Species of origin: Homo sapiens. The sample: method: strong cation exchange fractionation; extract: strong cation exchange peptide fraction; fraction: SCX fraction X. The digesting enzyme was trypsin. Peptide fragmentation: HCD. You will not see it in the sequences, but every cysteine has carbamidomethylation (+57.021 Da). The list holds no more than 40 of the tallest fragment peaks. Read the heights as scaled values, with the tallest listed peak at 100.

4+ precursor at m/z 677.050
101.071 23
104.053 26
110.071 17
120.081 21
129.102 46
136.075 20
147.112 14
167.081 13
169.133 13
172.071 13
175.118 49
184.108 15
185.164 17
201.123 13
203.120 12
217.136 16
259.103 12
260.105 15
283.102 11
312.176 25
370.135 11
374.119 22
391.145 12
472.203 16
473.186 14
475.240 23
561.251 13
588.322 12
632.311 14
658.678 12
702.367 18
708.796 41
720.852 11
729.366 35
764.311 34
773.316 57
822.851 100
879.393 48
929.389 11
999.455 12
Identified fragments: 175.118 (y1); 312.176 (y2); 475.240 (y3); 588.322 (y4); 702.367 (y5); 999.455 (y7); 708.796 (y10²⁺); 773.316 (y11²⁺); 822.851 (y12²⁺); 879.393 (y13²⁺); 260.105 (b2); 391.145 (b3); 561.251 (b5); 764.311 (y11-H2O²⁺); 374.119 (b3-NH3); 472.203 (b4-H2O); 473.186 (b4-NH3); 929.389 (b9-H2O); 101.071 (a1); 172.071 (GN internal); 259.103 (SGN internal); 104.053 (imm M); 110.071 (imm H); 136.075 (imm Y)
Peptide candidates:
  QMMVASGNQLVECQECHNLYHR at M+1: strong
Modified residues: only the fixed ones
Elemental formula: C110H174N36O36S4
Share of listed intensity explained: 70%
Backbone bonds with an ion: 13 of 21